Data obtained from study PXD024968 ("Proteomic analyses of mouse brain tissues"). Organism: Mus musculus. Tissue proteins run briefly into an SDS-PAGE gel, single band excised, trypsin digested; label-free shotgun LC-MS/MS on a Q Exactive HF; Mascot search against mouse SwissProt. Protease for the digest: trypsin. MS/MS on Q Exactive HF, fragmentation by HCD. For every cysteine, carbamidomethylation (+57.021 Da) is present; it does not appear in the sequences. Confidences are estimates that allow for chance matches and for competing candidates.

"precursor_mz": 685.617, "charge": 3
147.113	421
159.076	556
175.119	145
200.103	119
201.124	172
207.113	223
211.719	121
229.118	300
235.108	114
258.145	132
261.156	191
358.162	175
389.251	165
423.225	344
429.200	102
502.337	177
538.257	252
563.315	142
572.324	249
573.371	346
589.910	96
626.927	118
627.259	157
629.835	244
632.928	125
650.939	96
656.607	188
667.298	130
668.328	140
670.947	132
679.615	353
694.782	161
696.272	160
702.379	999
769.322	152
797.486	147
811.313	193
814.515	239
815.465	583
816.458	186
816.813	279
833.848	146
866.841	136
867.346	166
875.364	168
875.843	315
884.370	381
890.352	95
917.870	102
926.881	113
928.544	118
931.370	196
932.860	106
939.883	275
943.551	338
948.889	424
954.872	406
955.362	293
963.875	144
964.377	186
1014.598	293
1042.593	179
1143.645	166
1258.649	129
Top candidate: SAETEKEMANMKEDFEK + a calcium ion in place of two protons (+37.947 Da) (site open)
P(correct): 90%
Protein's organism: Mus musculus | Neutral mass: 2053.829 Da
Annotated peaks:
  147.113 y1
  159.076 b2
  258.145 y2-H2O
  423.225 y3
  538.257 y4
  632.928 y15³⁺
  656.607 y16³⁺
  667.298 y5
  679.615 precursor-H2O³⁺
  694.782 b12²⁺
  696.272 y11-H2O²⁺
  769.322 y12²⁺
  816.813 b14²⁺
  833.848 y13²⁺
  875.364 y14-H2O²⁺
  884.370 y14²⁺
  890.352 b15²⁺
  939.883 y15-H2O²⁺
  948.889 y15²⁺
  954.872 b16²⁺